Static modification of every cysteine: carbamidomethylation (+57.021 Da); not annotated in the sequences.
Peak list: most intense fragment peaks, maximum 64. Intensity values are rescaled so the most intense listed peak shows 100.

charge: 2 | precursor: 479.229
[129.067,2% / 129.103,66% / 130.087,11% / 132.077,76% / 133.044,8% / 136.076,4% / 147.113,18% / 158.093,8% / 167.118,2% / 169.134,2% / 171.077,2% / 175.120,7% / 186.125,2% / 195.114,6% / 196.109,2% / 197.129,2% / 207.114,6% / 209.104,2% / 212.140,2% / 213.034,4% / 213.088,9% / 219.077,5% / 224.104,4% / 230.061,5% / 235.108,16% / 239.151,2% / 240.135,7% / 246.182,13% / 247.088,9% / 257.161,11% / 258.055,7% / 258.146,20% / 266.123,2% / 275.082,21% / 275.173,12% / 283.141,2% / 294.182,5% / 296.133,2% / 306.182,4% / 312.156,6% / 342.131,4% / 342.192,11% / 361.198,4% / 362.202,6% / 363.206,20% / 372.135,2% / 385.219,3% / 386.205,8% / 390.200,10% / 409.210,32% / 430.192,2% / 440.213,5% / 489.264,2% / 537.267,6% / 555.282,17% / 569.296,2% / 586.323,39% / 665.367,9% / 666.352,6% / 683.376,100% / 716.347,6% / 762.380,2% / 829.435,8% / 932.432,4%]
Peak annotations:
147.113 → y1
275.173 → y2
390.200 → y3
489.264 → y4
586.323 → y5
683.376 → y6
342.192 → y6^2
275.082 → b2
372.135 → b3
129.103 → y1-H2O
130.087 → y1-NH3
257.161 → y2-H2O
258.146 → y2-NH3
569.296 → y5-NH3
665.367 → y6-H2O
666.352 → y6-NH3
258.055 → b2-NH3
247.088 → a2
294.182 → internal PPV
312.156 → internal PVD
409.210 → internal PPVD
440.213 → internal PVDQ
537.267 → internal PPVDQ
133.044 → immonium C(cam)
Rank 1: NCPPVDQK
Posterior probability: 99%
Elemental formula: C39H64N12O14S; Backbone bonds with an ion: 6 of 7; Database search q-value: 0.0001; Measured neutral mass: 956.443 Da

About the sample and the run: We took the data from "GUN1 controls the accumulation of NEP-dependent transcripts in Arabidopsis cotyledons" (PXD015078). Material from Arabidopsis thaliana was analysed. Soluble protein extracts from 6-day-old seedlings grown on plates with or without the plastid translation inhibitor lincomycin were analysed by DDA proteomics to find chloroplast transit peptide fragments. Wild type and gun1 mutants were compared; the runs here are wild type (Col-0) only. Conditions of this sample: strain: Col-0; genotype: wild type; material: seedlings (cotyledons); treatment: lincomycin; time: 6 days after sowing; extract: soluble protein fraction. Peptides were generated by digestion with trypsin. The instrument was Q Exactive.